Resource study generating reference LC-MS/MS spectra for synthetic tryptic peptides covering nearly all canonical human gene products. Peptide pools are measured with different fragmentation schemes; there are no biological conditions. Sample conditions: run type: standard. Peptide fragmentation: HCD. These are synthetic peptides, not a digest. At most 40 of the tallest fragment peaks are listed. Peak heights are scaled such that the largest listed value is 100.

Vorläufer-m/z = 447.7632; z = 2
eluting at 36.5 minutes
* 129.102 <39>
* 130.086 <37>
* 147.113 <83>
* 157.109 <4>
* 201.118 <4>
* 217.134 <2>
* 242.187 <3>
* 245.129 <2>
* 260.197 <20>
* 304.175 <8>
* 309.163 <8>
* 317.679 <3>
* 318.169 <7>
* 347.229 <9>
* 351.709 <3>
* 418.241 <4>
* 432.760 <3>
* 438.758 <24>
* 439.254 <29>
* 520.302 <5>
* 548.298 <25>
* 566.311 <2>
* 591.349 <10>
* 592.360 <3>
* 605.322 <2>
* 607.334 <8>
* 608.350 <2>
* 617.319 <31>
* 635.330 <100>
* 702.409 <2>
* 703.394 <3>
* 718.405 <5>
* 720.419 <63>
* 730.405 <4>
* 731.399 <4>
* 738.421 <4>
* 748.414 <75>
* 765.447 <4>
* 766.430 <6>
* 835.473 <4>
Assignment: RFPFSIK
Probability: 98%
Bond coverage: 5 of 6
Fragment assignments: y1-H2O (129.102), y1-NH3 (130.086), y1 (147.113), int(FP-CO) (217.134), y2-H2O (242.187), int(FP) (245.129), y2 (260.197), b2 (304.175), b5-H2O++ (309.163), b5++ (318.169), y3 (347.229), parent-H2O++ (438.758), parent-NH3++ (439.254), a4 (520.302), b4 (548.298), y5 (591.349), a5 (607.334), b5-H2O (617.319), b5 (635.330), a6 (720.419), b6-H2O (730.405), y6 (738.421), b6 (748.414)